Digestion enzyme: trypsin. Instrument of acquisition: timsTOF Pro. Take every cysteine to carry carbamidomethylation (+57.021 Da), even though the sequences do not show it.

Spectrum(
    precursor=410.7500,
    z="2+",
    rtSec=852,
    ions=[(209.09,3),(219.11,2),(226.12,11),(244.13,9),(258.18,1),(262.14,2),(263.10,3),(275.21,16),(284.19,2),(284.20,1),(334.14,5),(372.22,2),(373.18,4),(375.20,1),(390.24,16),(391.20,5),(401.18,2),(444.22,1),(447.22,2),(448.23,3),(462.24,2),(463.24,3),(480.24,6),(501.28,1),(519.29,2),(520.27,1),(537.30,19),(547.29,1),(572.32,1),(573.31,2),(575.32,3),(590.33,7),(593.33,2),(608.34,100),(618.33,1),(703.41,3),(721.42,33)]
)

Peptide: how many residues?
7 residues long.

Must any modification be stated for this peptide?
Negative.

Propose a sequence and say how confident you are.
VIAFDKK, almost certain

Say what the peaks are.
275.21: y(2) +KK; 390.24: y(3) +D; 537.30: y(4) +F; 608.34: y(5) +A; 721.42: y(6) +I; 284.20: b(3) +VIA; 372.22: y(3)-H2O; 519.29: y(4)-H2O; 520.27: y(4)-NH3; 590.33: y(5)-H2O; 703.41: y(6)-H2O; 219.11: internal AF; 244.13: internal DK; 263.10: internal FD; 334.14: internal AFD; 391.20: internal FDK; 447.22: internal IAFD; 462.24: internal AFDK

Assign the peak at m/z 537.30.
m/z 537.30 is y(4): the last 4 residues (FDKK), charge 1+.